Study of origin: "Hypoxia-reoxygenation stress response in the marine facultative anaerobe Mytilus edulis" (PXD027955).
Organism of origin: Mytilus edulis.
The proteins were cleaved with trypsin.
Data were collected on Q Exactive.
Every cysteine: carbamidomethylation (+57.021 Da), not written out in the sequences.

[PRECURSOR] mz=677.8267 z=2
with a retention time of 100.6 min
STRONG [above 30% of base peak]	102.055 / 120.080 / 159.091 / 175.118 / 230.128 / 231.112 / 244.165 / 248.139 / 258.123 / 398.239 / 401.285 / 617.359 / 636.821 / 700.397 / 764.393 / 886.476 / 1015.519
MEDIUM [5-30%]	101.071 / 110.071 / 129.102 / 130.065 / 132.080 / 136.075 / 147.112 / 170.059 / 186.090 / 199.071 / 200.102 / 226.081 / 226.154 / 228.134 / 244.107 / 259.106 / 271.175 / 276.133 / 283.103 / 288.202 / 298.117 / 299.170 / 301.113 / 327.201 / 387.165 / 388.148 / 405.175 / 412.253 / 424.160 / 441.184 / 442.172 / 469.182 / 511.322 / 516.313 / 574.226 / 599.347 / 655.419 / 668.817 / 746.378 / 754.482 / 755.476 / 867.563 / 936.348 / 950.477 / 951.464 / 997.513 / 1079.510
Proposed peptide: QFEWM(+15.99)TDIIR
Match probability: 99%
Modified residues: oxidation on M5 | Monoisotopic mass: 1353.6387 Da | Backbone bonds with an ion: 8 of 9 | Protein: DUOX (MEDL_49121, A0A8S3TS27) | Precursor neutral mass: 1353.639 Da | Stretches of unproven order: Q1-F2
Ions assigned: a(1) 101.07, immonium E 102.06, immonium F 120.08, immonium W 159.09, y(1) 175.12, a(2) 248.14, b(2)-H2O 258.12, b(2)-NH3 259.11, y(2)-NH3 271.18, b(2) 276.13, y(2) 288.20, b(3)-H2O 387.17, b(3)-NH3 388.15, y(3) 401.29, b(3) 405.18, y(4) 516.31, b(4)-NH3 574.23, y(5)-H2O 599.35, y(5) 617.36, precursor-H2O++ 668.82, y(6)-CH4SO 700.40, y(6)-H2O 746.38, y(6) 764.39, y(7)-CH4SO 886.48, b(7)-H2O 936.35, y(7) 950.48, y(8)-CH4SO 1015.52, y(8) 1079.51